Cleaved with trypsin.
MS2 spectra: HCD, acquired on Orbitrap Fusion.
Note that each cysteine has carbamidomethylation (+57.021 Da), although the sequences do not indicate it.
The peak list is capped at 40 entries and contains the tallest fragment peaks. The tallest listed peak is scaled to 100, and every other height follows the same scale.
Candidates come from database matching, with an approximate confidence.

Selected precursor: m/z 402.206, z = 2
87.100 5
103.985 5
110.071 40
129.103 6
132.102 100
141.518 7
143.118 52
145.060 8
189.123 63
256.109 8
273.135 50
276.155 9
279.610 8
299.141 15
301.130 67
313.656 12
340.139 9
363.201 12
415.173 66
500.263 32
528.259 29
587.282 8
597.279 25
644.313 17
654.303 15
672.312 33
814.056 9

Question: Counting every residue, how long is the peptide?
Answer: 8 residues long.

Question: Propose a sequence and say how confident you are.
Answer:
- HYGGLSGL | very high

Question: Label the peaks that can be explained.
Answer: 132.102 -> y1; 189.123 -> y2; 276.155 -> y3; 301.130 -> b2; 415.173 -> b4; 528.259 -> b5; 672.312 -> b7; 340.139 -> b3-H2O; 597.279 -> b6-H2O; 299.141 -> b6-H2O^2+; 654.303 -> b7-H2O; 273.135 -> a2; 500.263 -> a5; 644.313 -> a7; 145.060 -> internal-SG; 110.071 -> Imm-H

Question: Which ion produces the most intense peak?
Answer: At m/z 132.102 the ion is y1, which denotes the last residue (L), charge 1+.

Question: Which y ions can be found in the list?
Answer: y1, y2 and y3.